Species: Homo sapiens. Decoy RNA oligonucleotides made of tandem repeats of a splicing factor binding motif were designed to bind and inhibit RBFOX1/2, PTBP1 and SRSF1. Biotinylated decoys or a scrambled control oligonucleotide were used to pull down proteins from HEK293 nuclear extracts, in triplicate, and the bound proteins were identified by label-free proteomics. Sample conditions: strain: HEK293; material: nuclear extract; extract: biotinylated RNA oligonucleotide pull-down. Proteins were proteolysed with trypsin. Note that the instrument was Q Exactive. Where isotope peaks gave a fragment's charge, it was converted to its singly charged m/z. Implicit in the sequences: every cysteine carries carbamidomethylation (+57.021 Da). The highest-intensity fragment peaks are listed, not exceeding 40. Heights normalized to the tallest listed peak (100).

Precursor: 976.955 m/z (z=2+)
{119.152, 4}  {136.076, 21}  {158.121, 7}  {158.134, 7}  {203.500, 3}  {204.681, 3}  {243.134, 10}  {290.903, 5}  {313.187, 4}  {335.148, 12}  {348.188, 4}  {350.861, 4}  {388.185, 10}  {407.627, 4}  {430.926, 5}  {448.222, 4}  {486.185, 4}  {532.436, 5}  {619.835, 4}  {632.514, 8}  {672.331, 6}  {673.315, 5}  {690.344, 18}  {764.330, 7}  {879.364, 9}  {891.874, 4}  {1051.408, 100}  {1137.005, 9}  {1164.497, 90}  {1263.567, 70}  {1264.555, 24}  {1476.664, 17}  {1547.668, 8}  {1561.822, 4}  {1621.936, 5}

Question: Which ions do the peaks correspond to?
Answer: 335.148 y2, 764.330 y6, 879.364 y7, 1051.408 y9, 1164.497 y10, 1263.567 y11, 1476.664 y13, 243.134 b2, 690.344 b6, 388.185 b3-H2O, 672.331 b6-H2O, 673.315 b6-NH3, 313.187 internal NVV, 448.222 internal YANV, 136.076 Imm-Y

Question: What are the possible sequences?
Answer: ELYANVVLGDDSLNDCR
Match confidence: secure

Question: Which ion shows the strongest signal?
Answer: That's y9 at m/z 1051.408, in other words the last 9 residues (GDDSLNDCR), charge 1+.

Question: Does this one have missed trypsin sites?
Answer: Zero.

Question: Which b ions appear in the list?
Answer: b2 and b6.